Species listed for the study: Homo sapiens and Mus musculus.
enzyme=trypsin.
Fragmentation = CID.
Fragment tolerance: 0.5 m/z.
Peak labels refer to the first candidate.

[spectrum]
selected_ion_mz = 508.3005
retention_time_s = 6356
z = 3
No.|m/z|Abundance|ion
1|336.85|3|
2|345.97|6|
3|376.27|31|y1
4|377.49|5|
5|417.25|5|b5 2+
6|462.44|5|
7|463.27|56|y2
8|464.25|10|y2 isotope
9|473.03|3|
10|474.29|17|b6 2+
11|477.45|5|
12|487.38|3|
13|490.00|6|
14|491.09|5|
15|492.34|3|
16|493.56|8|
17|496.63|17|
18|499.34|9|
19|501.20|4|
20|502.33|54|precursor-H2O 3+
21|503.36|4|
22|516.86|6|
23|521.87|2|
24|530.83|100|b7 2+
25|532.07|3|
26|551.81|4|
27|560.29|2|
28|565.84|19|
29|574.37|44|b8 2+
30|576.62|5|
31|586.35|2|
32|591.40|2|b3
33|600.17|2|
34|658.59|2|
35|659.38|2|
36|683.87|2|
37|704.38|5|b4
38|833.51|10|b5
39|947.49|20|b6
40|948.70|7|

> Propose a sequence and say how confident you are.
#1 (+229.16)-VFDLENLSK(+229.16), 0.99

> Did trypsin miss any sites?
No site was missed.